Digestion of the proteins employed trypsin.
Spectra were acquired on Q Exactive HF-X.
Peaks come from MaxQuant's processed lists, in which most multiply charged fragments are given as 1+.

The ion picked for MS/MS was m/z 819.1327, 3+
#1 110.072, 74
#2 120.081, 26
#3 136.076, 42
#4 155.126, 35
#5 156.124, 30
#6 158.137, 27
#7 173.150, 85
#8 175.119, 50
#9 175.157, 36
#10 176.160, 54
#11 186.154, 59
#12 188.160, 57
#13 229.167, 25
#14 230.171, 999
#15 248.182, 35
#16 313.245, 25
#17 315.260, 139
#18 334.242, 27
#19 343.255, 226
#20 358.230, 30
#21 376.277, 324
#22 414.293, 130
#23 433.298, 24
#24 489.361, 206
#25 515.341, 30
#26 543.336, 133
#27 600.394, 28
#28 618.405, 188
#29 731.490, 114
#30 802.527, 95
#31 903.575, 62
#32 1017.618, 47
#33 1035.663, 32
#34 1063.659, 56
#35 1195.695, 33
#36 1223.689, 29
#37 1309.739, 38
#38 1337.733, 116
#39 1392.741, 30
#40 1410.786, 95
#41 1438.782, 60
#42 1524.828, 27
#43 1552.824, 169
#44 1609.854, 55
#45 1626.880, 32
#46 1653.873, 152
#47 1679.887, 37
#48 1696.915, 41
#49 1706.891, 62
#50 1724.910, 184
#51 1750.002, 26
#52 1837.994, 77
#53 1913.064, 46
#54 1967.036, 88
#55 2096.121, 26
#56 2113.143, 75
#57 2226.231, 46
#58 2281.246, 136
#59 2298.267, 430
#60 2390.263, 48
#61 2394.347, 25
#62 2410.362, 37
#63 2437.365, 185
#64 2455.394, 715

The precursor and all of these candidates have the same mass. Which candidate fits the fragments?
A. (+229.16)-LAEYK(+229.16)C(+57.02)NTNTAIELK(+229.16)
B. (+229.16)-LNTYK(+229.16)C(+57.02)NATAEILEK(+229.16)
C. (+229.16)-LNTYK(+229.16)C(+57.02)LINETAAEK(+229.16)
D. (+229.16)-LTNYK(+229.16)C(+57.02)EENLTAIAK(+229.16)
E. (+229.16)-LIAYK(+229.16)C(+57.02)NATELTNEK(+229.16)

Option A.

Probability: 0.99
Fragment annotation: {"immonium Y": 136.08, "cleaved tag": 230.17, "a1+": 315.26, "b1+": 343.26, "y1+": 376.28, "b2+": 414.29, "y2+": 489.36, "a3+": 515.34, "b3+": 543.34, "y3-H2O+": 600.39, "y3+": 618.41, "y4+": 731.49, "y5+": 802.53, "y6+": 903.58, "y7+": 1017.62, "a5+": 1035.66, "b5+": 1063.66, "a6+": 1195.70, "b6+": 1223.69, "a7+": 1309.74, "b7+": 1337.73, "y10+": 1392.74, "a8+": 1410.79, "b8+": 1438.78, "a9+": 1524.83, "b9+": 1552.82, "b10+": 1653.87, "a11+": 1696.92, "b11-H2O+": 1706.89, "b11+": 1724.91, "y11+": 1750.00, "b12+": 1837.99, "y12+": 1913.06, "b13+": 1967.04, "y14-NH3+": 2096.12, "y14+": 2113.14, "p+": 2455.39}